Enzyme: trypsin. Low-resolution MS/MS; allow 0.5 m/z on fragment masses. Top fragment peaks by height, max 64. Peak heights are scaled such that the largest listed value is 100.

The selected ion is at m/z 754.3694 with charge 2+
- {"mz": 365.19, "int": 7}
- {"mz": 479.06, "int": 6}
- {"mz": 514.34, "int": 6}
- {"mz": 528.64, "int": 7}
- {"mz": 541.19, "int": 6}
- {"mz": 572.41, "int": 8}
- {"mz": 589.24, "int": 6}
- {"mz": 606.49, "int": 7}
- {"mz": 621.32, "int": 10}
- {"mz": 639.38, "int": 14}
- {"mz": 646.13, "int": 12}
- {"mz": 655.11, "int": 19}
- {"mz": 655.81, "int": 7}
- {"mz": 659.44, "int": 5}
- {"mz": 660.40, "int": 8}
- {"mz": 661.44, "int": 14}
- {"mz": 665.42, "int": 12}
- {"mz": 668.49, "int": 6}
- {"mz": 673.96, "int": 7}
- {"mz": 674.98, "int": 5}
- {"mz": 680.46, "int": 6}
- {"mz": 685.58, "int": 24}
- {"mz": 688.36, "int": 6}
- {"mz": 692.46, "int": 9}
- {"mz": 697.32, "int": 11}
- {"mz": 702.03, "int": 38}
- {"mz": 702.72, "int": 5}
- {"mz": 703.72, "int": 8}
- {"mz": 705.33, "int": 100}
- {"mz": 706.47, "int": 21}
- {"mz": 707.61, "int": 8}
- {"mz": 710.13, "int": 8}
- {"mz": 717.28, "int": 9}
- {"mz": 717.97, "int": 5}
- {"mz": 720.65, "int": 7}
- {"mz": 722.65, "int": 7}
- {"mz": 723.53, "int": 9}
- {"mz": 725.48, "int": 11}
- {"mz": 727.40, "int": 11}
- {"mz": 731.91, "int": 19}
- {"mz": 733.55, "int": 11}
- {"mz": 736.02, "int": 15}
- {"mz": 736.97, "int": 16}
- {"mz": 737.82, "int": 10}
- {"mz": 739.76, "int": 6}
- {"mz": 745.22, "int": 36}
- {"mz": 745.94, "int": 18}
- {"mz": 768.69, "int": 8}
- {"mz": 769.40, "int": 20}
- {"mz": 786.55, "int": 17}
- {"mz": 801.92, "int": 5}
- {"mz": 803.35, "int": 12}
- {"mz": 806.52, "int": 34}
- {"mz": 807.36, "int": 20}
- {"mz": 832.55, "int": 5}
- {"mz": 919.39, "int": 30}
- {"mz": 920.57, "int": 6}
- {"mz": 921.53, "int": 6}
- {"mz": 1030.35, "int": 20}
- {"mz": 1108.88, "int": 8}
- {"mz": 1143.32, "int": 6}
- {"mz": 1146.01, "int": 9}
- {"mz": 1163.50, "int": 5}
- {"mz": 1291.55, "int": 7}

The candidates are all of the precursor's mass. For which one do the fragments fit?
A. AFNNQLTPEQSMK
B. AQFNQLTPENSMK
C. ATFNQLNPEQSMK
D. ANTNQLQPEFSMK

Pick B, AQFNQLTPENSMK.

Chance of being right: 99%
Explained peaks:
y6 705.33
b6 702.03
precursor-H2O++ 745.22
y7 806.52
y8 919.39
y6 isotope 706.47
y7 isotope 807.36
y9-NH3 1030.35
y11++ 655.11
b7 803.35
y3 365.19
y11-NH3 1291.55
y6-NH3 688.36
y4 479.06
y8 isotope 920.57
b5 589.24